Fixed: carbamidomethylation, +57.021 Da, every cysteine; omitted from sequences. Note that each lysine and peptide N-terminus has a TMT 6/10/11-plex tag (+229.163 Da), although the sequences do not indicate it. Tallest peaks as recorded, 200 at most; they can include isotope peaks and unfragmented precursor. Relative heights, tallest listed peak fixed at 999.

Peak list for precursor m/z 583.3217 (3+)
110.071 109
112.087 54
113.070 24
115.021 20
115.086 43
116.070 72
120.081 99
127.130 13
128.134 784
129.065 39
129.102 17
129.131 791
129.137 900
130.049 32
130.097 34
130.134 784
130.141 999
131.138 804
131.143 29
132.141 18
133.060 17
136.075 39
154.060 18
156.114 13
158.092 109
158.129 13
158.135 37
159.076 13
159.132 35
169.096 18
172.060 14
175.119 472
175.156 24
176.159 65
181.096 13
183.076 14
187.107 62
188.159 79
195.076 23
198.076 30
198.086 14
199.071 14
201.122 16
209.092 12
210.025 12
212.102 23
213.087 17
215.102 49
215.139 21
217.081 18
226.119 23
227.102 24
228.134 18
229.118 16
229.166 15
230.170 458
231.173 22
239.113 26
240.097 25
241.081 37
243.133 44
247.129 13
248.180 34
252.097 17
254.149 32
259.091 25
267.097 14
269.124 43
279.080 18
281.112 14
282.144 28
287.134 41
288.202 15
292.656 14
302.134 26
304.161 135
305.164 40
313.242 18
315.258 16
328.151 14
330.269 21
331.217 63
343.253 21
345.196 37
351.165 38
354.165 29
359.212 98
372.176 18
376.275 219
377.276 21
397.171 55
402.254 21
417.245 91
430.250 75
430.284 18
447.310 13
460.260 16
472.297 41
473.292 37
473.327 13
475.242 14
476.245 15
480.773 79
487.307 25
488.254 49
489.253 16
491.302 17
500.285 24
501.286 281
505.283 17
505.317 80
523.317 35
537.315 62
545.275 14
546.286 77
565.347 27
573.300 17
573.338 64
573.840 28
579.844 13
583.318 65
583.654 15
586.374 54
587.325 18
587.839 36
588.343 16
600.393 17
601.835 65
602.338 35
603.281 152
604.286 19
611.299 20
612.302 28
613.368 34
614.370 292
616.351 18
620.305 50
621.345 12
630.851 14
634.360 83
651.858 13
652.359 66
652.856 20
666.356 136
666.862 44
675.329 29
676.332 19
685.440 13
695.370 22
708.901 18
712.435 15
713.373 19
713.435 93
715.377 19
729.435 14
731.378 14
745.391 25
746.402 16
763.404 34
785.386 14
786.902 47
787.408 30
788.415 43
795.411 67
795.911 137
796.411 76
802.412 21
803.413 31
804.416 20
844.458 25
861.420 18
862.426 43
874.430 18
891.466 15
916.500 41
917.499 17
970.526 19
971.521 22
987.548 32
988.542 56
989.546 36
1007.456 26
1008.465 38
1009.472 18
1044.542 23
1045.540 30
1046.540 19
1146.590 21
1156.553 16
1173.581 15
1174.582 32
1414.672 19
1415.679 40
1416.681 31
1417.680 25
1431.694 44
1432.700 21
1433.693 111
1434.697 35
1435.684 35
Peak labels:
175.119: y1 +R
304.161: y2 +E
417.245: y3 +I
546.286: y4 +E
675.329: y5 +E
788.415: y6 +I
573.338: y7(2+) +K
630.851: y8(2+) +D
695.370: y9(2+) +E
359.212: b1 +E
488.254: b2 +E
603.281: b3 +D
480.773: b4(2+) +K
537.315: b5(2+) +I
601.835: b6(2+) +E
666.356: b7(2+) +E
158.092: y1-NH3
287.134: y2-NH3
331.217: a1
460.260: a2
583.318: p(3+)
354.165: IEE-H2O internal
372.176: IEE internal
586.374: DKI internal
600.393: KIE internal
729.435: KIEE internal
112.087: imm R-NH3
230.170: intact tag
127.130: reporter ion
128.134: reporter ion
129.131: reporter ion
129.137: reporter ion
130.134: reporter ion
130.141: reporter ion
131.138: reporter ion
131.143: reporter ion
132.141: reporter ion M+1
231.173: intact tag M+1
305.164: y2 M+1
489.253: b2 M+1
573.840: y7(2+) M+1
583.654: p(3+) M+1
602.338: b6(2+) M+1
604.286: b3 M+1
666.862: b7(2+) M+1
676.332: y5 M+1
Candidate sequences:
- EEDKIEEIER: 99%
Elemental formula: C69[13C]8H128N16[15N]2O27
Calculated mass: 1746.9405 Da
Precursor mass error: +1.6 ppm
Bonds covered: 9 of 9
Protein: Chromodomain-helicase-DNA-binding protein 3 (CHD3, Q12873)
Protein positions: 1295-1304
Organism: Homo sapiens
Observed mass: 1746.943 Da
Order not shown by the fragments: none

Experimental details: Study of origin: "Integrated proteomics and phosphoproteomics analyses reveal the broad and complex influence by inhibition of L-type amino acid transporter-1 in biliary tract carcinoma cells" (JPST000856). The sample under study is from Homo sapiens. Sample conditions: strain: KKU-213; material: biliary tract cancer cells; extract: whole proteome. The protease here was trypsin. Measured on Q Exactive.